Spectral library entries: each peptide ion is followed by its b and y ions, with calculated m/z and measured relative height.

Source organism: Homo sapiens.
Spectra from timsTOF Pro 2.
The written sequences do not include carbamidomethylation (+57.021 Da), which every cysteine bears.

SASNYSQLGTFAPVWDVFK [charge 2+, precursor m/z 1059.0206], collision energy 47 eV
    294.181 [100] [y2]
    360.151 [76] [b4]
    508.277 [30] [y4]
    523.215 [63] [b5]
    610.247 [84] [b6]
    738.305 [57] [b7]
    851.389 [65] [b8]
    890.477 [58] [y7]
    908.411 [95] [b9]
    961.514 [44] [y8]
    1009.458 [65] [b10]
    1108.583 [28] [y9]
    1209.630 [57] [y10]
    1227.564 [64] [b12]
    1266.652 [62] [y11]
    1423.685 [28] [b14]

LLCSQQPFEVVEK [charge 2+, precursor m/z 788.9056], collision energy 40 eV
    387.206 [78] [b3]
    603.335 [65] [y5]
    730.355 [50] [b6]
    847.456 [88] [y7]
    975.515 [100] [y8]

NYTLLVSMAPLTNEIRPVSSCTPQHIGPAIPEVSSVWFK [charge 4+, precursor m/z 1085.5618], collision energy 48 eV
    278.114 [40] [b2]
    379.161 [62] [b3]
    480.261 [25] [y3]
    492.245 [24] [b4]
    579.329 [18] [y4]
    605.329 [30] [b5]
    680.369 [14] [y12++]
    704.398 [29] [b6]
    708.880 [17] [y13++]
    791.430 [25] [b7]
    833.951 [34] [y15++]
    922.470 [40] [b8]
    993.507 [24] [b9]
    1078.557 [7] [y9]
    1090.560 [24] [b10]
    1120.562 [23] [y20++]
    1203.644 [3] [b11]
    1213.612 [100] [y22++]
    1416.752 [22] [y13]
    1418.735 [26] [b13]
    1461.253 [3] [y26++]

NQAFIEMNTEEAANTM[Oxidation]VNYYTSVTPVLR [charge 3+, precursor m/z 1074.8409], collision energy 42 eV
    461.214 [34] [b4]
    484.324 [100] [y4]
    518.295 [50] [y9++]
    574.298 [31] [b5]
    585.372 [59] [y5]
    684.440 [42] [y6]
    703.341 [45] [b6]
    771.472 [22] [y7]
    872.520 [34] [y8]
    887.446 [47] [y15++]
    1035.583 [31] [y9]
    1198.647 [19] [y10]
    1312.690 [27] [y11]
    1411.758 [9] [y12]

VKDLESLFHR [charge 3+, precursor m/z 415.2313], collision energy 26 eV
    312.178 [87] [y2]
    330.185 [34] [y5++]
    343.198 [30] [b3]
    394.706 [62] [y6++]
    459.246 [100] [y3]
    508.762 [89] [y8++]
    535.287 [38] [b9++]
    572.330 [31] [y4]
    572.809 [46] [y9++]
    585.324 [47] [b5]
    659.362 [43] [y5]
    672.356 [18] [b6]
    785.440 [49] [b7]
    788.405 [55] [y6]
    901.489 [4] [y7]
    932.509 [29] [b8]
    1016.516 [28] [y8]

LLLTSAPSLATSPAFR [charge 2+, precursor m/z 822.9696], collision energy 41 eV
    227.175 [48] [b2]
    340.259 [50] [b3]
    441.307 [41] [b4]
    490.277 [27] [y4]
    528.339 [57] [b5]
    577.309 [40] [y5]
    599.376 [49] [b6]
    678.357 [42] [y6]
    696.429 [15] [b7]
    749.394 [61] [y7]
    783.461 [21] [b8]
    862.478 [34] [y8]
    896.545 [22] [b9]
    949.510 [26] [y9]
    967.582 [21] [b10]
    1046.563 [100] [y10]
    1068.630 [18] [b11]
    1117.600 [32] [y11]
    1204.632 [37] [y12]
    1305.680 [16] [y13]
    1418.764 [11] [y14]

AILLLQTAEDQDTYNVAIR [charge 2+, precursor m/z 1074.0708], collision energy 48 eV
    298.213 [67] [b3]
    359.240 [79] [y3]
    411.297 [69] [b4]
    524.381 [58] [b5]
    572.352 [38] [y5]
    652.439 [100] [b6]
    735.415 [52] [y6]
    753.487 [59] [b7]
    824.524 [98] [b8]
    836.462 [40] [y7]
    951.489 [36] [y8]
    953.567 [63] [b9]
    1079.548 [16] [y9]
    1194.575 [62] [y10]
    1196.652 [16] [b11]
    1323.618 [74] [y11]
    1394.655 [28] [y12]
    1495.702 [37] [y13]
    1623.761 [7] [y14]

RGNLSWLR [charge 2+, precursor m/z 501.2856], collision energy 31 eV
    328.173 [66] [b3]
    474.282 [79] [y3]
    528.289 [40] [b5]
    561.314 [48] [y4]
    674.398 [84] [y5]
    714.368 [73] [b6]
    788.441 [77] [y6]
    827.452 [79] [b7]
    845.463 [100] [y7]

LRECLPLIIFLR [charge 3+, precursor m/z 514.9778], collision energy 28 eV
    385.205 [31] [b6++]
    399.235 [40] [b3]
    435.271 [90] [y3]
    498.289 [48] [b8++]
    548.355 [38] [y4]
    559.266 [38] [b4]
    661.440 [27] [y5]
    672.350 [100] [b5]
    769.403 [11] [b6]
    774.524 [32] [y6]
    871.576 [30] [y7]
    882.487 [23] [b7]
    995.571 [4] [b8]

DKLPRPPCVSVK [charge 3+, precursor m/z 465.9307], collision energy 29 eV
    432.282 [39] [y4]
    454.266 [69] [b4]
    520.289 [85] [y9++]
    575.805 [100] [b10++]
    576.832 [87] [y10++]
    592.312 [63] [y5]
    610.367 [14] [b5]
    640.879 [49] [y11++]
    689.365 [46] [y6]
    786.418 [76] [y7]
    804.473 [16] [b7]
    964.503 [49] [b8]
    1152.656 [34] [y10]